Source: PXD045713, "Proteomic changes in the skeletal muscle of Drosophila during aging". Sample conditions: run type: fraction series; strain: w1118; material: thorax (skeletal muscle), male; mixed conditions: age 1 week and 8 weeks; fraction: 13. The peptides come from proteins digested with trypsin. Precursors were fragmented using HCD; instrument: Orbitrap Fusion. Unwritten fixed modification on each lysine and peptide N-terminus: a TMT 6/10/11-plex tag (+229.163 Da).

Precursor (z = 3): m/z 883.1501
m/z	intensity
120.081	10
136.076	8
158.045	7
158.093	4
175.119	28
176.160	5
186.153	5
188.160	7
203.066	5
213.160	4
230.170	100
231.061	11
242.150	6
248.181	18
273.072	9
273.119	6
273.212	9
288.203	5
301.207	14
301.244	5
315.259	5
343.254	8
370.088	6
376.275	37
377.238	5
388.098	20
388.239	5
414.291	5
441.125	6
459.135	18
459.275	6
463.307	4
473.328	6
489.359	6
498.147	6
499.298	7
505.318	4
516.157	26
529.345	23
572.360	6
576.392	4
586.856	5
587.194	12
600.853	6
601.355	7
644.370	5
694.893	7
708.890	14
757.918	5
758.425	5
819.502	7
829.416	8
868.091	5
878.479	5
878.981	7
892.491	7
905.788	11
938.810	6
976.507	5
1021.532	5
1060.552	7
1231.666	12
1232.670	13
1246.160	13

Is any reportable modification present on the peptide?
No, nothing to report.

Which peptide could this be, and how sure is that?
- AINKEGESEPLETFDAIVAR - 99%

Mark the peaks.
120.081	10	imm(F)
136.076	8	unassigned
158.045	7	unassigned
158.093	4	y1-NH3
175.119	28	y1
176.160	5	unassigned
186.153	5	unassigned
188.160	7	unassigned
203.066	5	unassigned
213.160	4	unassigned
230.170	100	whole tag
231.061	11	unassigned
242.150	6	unassigned
248.181	18	unassigned
273.072	9	unassigned
273.119	6	unassigned
273.212	9	a1
288.203	5	unassigned
301.207	14	b1
301.244	5	unassigned
315.259	5	unassigned
343.254	8	unassigned
370.088	6	unassigned
376.275	37	unassigned
377.238	5	unassigned
388.098	20	unassigned
388.239	5	unassigned
414.291	5	b2
441.125	6	unassigned
459.135	18	unassigned
459.275	6	unassigned
463.307	4	unassigned
473.328	6	unassigned
489.359	6	unassigned
498.147	6	unassigned
499.298	7	unassigned
505.318	4	unassigned
516.157	26	unassigned
529.345	23	y5
572.360	6	unassigned
576.392	4	unassigned
586.856	5	unassigned
587.194	12	unassigned
600.853	6	b7(2+)
601.355	7	b7(2+) M+1
644.370	5	y6
694.893	7	unassigned
708.890	14	b9(2+)
757.918	5	unassigned
758.425	5	unassigned
819.502	7	unassigned
829.416	8	unassigned
868.091	5	unassigned
878.479	5	b12(2+)
878.981	7	b12(2+) M+1
892.491	7	y8
905.788	11	unassigned
938.810	6	unassigned
976.507	5	unassigned
1021.532	5	y9
1060.552	7	y17(2+)
1231.666	12	y11
1232.670	13	y11 M+1
1246.160	13	unassigned

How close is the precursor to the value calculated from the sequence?
By calculation the m/z is 883.1496, which means an error of +0.5 ppm.

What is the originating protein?
Bent, isoform F (bt, D1YSG0), residues 2476 to 2495 (other genes whose proteins hold it: 1).